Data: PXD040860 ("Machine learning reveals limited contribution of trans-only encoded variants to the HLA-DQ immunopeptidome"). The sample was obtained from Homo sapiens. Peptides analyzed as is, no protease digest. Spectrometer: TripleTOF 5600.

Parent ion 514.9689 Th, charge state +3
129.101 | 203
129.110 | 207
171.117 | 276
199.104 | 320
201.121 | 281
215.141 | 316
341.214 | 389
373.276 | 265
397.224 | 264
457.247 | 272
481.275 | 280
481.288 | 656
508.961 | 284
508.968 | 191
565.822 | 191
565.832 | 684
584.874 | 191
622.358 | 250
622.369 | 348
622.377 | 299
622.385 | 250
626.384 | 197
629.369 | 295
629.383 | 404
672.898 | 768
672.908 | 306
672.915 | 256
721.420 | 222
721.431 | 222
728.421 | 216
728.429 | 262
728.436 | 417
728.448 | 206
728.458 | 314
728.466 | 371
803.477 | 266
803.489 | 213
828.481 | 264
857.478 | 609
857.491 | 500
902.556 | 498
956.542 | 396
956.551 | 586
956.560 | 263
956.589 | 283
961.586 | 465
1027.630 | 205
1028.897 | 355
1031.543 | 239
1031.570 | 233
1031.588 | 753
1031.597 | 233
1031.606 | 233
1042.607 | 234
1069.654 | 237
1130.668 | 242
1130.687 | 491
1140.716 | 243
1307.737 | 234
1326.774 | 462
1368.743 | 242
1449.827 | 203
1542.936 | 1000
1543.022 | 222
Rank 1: TPTLVEVSRSLGKVG
Conf.: high, 99%
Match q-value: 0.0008 | Source protein: Albumin (ALB, P02769) | Residues: 443-457 | Taxon: Bos taurus | Order not shown by the fragments: S8-G15
Fragment matches: 672.898 y13²⁺; 1031.588 y10; 565.832 y11²⁺; 481.288 y14³⁺; 902.556 y9; 1326.774 y13-H2O; 622.369 y12²⁺; 199.104 b2; 508.961 precursor-H2O³⁺; 803.477 y8; 1130.668 y11; 721.420 y14²⁺; 1449.827 b14-H2O